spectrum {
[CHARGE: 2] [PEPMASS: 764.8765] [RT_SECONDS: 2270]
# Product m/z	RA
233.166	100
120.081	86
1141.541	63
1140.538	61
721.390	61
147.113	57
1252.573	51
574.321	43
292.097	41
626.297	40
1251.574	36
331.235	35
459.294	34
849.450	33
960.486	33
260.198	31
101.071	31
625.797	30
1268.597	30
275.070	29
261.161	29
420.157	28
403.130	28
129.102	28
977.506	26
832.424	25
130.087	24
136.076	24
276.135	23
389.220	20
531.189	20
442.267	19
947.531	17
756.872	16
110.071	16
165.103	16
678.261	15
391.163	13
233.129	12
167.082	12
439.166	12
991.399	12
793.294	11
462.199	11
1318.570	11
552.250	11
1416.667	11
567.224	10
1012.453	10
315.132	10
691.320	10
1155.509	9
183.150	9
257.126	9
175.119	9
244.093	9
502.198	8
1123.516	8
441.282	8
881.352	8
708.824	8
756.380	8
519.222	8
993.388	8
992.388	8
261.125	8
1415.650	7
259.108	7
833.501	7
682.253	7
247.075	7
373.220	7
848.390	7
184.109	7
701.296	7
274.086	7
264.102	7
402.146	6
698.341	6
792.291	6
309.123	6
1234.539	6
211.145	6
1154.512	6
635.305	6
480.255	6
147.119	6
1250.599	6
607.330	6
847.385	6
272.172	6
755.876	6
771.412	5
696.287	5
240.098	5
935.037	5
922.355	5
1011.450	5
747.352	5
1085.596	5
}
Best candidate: LFQM(diox)QQFDQALK [high, 90%]
Theoretical neutral mass: 1527.7392 Da
Mass error: -0.5 ppm
Cleavages seen: 10 of 11
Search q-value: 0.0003
Neutral mass: 1527.738 Da
Ion assignments: y1 at 147.113, y2 at 260.198, y3 at 331.235, y4 at 459.294, y5 at 574.321, y6 at 721.390, y7 at 849.450, y8 at 977.506, y9 at 1140.538, y10 at 1268.597, b2 at 261.161, b3 at 389.220, b4 at 552.250, y1-H2O at 129.102, y1-NH3 at 130.087, y4-H2O at 441.282, y4-NH3 at 442.267, y7-NH3 at 832.424, y8-NH3 at 960.486, y8-H2O++ at 480.255, y9-NH3 at 1123.516, y10-NH3 at 1251.574, y10-H2O++ at 625.797, a2 at 233.166, p-H2O++ at 755.876, DQ internal at 244.093, QQ internal at 257.126, QM(diox)-CO internal at 264.102, FQ internal at 276.135, QM(diox) internal at 292.097, DQA internal at 315.132, QFD internal at 391.163, QM(diox)Q internal at 420.157, FQM(diox) internal at 439.166, FDQA internal at 462.199, QQFD internal at 519.222, FQM(diox)Q internal at 567.224, Q immonium at 101.071, F immonium at 120.081, y10-H2O++ iso1 at 626.297, p-H2O++ iso1 at 756.380, y9 iso1 at 1141.541, y10-NH3 iso1 at 1252.573

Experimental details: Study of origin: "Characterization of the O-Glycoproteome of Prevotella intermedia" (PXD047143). Organism: Prevotella intermedia ATCC 25611 = DSM 20706. Recorded for this sample: strain: ATCC 25611. Peptides were generated by digestion with trypsin. MS used: Orbitrap Fusion Lumos.